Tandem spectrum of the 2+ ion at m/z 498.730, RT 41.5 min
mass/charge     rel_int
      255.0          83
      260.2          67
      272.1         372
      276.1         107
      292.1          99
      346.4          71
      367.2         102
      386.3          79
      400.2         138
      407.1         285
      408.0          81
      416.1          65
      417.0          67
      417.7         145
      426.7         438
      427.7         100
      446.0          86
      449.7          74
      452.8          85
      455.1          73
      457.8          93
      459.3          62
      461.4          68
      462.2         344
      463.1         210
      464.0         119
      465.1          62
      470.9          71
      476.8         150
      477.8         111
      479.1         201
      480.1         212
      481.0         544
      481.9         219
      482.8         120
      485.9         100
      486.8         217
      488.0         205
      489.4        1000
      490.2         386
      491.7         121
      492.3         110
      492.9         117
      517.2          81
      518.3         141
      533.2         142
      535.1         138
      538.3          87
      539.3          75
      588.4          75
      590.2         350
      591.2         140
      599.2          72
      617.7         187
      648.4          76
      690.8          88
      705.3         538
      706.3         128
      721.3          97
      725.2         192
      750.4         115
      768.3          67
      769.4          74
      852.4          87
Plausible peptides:
1) SGFDGAWTR, high
Elemental formula: C44H61N13O14
Theoretical neutral mass: 995.4461 Da
Bonds covered: 7 of 8
Explained peaks:
mz,ion
276.1,y2+
292.1,b3+
407.1,b4+
408.0,b4+ isotope
426.7,y7++
455.1,y8++
462.2,y3+
489.4,parent-H2O++
517.2,b6-H2O+
533.2,y4+
535.1,b6+
590.2,y5+
591.2,y5+ isotope
705.3,y6+
706.3,y6+ isotope
721.3,b7+
852.4,y7+

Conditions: The proteins had been digested by trypsin. The spectra were recorded with CID fragmentation. Expect fragment mass errors of up to 0.5 m/z.